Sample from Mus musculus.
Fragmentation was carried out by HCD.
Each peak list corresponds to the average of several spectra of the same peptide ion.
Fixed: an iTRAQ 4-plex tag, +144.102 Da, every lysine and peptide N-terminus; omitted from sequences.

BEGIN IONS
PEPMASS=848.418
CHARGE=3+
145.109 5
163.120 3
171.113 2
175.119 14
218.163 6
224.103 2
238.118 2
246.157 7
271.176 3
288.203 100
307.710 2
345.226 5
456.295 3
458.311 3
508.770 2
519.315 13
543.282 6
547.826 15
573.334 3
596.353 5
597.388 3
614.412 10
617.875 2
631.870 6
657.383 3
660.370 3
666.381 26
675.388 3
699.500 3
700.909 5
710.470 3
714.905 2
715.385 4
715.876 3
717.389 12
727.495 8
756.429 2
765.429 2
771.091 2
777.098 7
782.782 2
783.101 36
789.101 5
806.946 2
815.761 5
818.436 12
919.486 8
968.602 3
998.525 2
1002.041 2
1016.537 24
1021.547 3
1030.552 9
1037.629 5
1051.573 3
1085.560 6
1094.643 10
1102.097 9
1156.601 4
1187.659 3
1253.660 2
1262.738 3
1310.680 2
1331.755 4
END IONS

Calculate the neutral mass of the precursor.
2542.232 Da; that is (m/z − 1.00728) times 3.

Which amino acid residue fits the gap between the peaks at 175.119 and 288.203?
The interval measures 113.084 and matches leucine or isoleucine (L/I), residue mass 113.084.

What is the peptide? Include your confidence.
TVIRLPSGS(ph)GPAS(ph)PTTGSAVDIR
Conf.: very strong

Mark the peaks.
145.11 [cleaved tag] | 171.11 [int AV] | 175.12 [y(1)] | 218.16 [a(1)] | 246.16 [b(1)] | 271.18 [y(2)-NH3] | 288.20 [y(2)] | 307.71 [b(4)++] | 345.23 [b(2)] | 456.30 [b(7)++] | 458.31 [b(3)] | 508.77 [y(10)++] | 519.32 [b(9)-H3PO4++] | 543.28 [y(11)-H3PO4++] | 547.83 [b(10)-H3PO4++] | 573.33 [y(5)] | 596.35 [b(11)-H3PO4++] | 597.39 [b(4)-NH3] | 614.41 [b(4)] | 631.87 [b(12)-H3PO4++] | 660.37 [y(6)] | 699.50 [a(5)] | 710.47 [b(5)-NH3] | 717.39 [y(7)] | 727.50 [b(5)] | 815.76 [prec-H3PO4+++] | 818.44 [y(8)] | 919.49 [y(9)] | 968.60 [b(8)] | 998.53 [y(10)-H2O] | 1016.54 [y(10)] | 1037.63 [b(9)-H3PO4] | 1085.56 [y(11)-H3PO4] | 1094.64 [b(10)-H3PO4] | 1156.60 [y(12)-H3PO4] | 1253.66 [y(13)-H3PO4] | 1262.74 [b(12)-H3PO4] | 1310.68 [y(14)-H3PO4]

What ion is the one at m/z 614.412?
The identity of the m/z 614.412 peak is b(4): the first 4 residues (TVIR), charge 1+.

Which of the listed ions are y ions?
y1, y2, y5, y6, y7, y8, y9 and y10.

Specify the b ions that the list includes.
b1, b2, b3, b4, b5, b7 and b8.